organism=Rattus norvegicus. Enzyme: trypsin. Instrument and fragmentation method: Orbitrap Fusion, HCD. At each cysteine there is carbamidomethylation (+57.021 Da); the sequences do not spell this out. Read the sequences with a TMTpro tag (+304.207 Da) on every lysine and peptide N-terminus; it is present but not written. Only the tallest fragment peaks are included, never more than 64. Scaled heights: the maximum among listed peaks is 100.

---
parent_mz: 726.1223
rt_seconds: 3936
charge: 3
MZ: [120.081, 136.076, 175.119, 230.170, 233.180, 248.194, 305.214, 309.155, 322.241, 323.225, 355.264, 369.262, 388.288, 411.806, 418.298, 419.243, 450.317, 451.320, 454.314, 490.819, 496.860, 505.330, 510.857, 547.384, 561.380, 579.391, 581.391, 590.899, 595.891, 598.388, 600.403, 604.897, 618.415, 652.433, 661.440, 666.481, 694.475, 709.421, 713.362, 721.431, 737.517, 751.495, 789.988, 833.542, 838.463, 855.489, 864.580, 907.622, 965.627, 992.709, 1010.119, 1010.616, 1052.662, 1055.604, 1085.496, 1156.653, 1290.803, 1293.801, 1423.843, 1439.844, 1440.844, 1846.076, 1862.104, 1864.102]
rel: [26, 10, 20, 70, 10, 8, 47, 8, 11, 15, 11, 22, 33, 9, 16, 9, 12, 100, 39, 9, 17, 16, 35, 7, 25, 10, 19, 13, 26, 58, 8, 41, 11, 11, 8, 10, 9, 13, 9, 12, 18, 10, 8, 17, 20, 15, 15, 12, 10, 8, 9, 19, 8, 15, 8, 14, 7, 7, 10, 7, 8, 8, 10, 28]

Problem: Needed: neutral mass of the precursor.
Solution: Mass (neutral) 2175.345 Da, computed as (m/z − 1.00728) × 3.

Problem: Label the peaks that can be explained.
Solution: 451.320 = y1+, 598.388 = y2+, 305.214 = cleaved tag, 604.897 = b6++, 454.314 = b3++, 510.857 = b4++, 120.081 = F immonium, 595.891 = b6-H2O++, 561.380 = b5++, 369.262 = b1++, 838.463 = y4-NH3+, 737.517 = b1+, 1055.604 = y6+, 855.489 = y4+, 1156.653 = y7+, 709.421 = y3-H2O+, 907.622 = b3+, 652.433 = b7-H2O++, 419.243 = y4-H2O++, 661.440 = b7++, 1440.844 = y10+ iso1, 789.988 = b9++, 1439.844 = y10+

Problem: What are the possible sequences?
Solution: KLGITSLQEFK
Probability: 99%

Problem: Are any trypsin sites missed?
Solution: 1 (after K1).